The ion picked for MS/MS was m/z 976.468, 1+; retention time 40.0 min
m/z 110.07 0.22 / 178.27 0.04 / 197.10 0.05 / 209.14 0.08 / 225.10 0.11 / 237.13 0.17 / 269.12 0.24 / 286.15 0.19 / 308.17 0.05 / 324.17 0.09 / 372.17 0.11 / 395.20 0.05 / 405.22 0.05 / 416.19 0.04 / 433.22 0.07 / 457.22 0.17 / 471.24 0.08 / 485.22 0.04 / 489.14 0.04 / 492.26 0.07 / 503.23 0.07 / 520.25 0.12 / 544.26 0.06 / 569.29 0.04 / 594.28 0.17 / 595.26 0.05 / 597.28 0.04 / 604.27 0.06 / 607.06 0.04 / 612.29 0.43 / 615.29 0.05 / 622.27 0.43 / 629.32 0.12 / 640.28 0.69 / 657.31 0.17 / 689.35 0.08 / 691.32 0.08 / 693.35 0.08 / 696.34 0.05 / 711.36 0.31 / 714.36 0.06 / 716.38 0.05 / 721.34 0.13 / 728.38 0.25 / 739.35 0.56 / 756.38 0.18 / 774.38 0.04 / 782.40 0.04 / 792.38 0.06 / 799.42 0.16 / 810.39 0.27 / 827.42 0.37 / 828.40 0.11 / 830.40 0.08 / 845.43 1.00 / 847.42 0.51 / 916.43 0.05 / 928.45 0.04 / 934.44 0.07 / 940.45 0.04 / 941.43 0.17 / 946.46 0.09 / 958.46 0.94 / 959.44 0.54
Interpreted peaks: 457.22: y4, 544.26: y5 +S, 691.32: y6 +F, 847.42: y7 +R, 286.15: b2 +ER, 433.22: b3 +F, 520.25: b4 +S, 657.31: b5 +H, 756.38: b6 +V, 827.42: b7 +A, 830.40: y7-17, 503.23: b4-17, 640.28: b5-17, 739.35: b6-17, 810.39: b7-17, 405.22: a3, 492.26: a4, 629.32: a5, 728.38: a6, 799.42: a7, 958.46: precursor-18, 959.44: precursor-17, 197.10: internal SH-28, 209.14: internal HV-28, 225.10: internal SH, 237.13: internal HV, 308.17: internal HVA, 324.17: internal SHV, 372.17: internal FSH, 395.20: internal SHVA, 471.24: internal FSHV, 110.07: imm. H
Matches: {"ERFSHVAM": "almost certain"}
Mods: none
Chemical formula: C42H65N13O12S
Share of listed intensity explained: 62%
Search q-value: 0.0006
From protein: CCR4-NOT transcription complex subunit 9 (CNOT9, Q92600)
Position in protein: 204-211
Organism: Homo sapiens
Stretches of unproven order: none

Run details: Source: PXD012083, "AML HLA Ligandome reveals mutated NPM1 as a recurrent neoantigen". The material is from Homo sapiens. Conditions of this sample: clinical group: acute myeloid leukemia; extract: HLA-bound peptides (immunoprecipitation). The analysis was done without digesting the sample with a protease. Fragmentation = HCD.